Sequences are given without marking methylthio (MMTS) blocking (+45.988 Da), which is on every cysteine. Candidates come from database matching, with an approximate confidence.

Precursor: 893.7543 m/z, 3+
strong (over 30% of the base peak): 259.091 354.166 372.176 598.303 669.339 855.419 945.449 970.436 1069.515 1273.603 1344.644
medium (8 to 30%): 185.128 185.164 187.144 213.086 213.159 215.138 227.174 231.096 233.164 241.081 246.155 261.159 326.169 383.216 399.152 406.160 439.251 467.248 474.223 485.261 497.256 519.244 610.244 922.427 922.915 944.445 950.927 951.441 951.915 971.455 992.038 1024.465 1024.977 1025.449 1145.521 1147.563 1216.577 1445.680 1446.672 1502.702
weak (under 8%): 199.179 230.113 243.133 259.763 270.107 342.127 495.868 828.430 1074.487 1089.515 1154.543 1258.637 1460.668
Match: EEILFFGPDEGTAGFVDWATNHAR [0.99]
Matched intensity: 72%
Bonds covered: 19 of 23
Taxon: Saccharomyces cerevisiae
Measured neutral mass: 2678.241 Da
Order not fixed by the main ion series: P8-E10, A23-R24
Annotated peaks: b2 (259.091), y11 (1273.603), b3 (372.176), y7 (855.419), b3-H2O (354.166), y8 (970.436), y12 (1344.644), y6 (669.339), y9 (1069.515), y5 (598.303), y18++ (950.927), y14 (1502.702), y6-H2O++ (326.169), a2 (231.096), b4-H2O (467.248), b2-H2O (241.081), int(EI-CO) (215.138), y21-H2O++ (1145.521), y10 (1216.577), int(PD) (213.086), int(GPDE) (399.152), int(LF-CO) (233.164), b4 (485.261), y2 (246.155), y19++ (1024.465), y17++ (922.427), int(LF) (261.159), y13 (1445.680), y3 (383.216), y4 (497.256), int(IL) (227.174), int(GPD) (270.107), y21++ (1154.543), int(IL-CO) (199.179), int(GTA) (230.113), int(PDE) (342.127), int(EI) (243.133)

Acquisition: Taxon: Saccharomyces cerevisiae. Experimental condition: material: whole cell lysate, affinity pulldown eluate; medium: YPD; time: mid-exponential phase. For digestion, trypsin was used. Spectra from Q Exactive.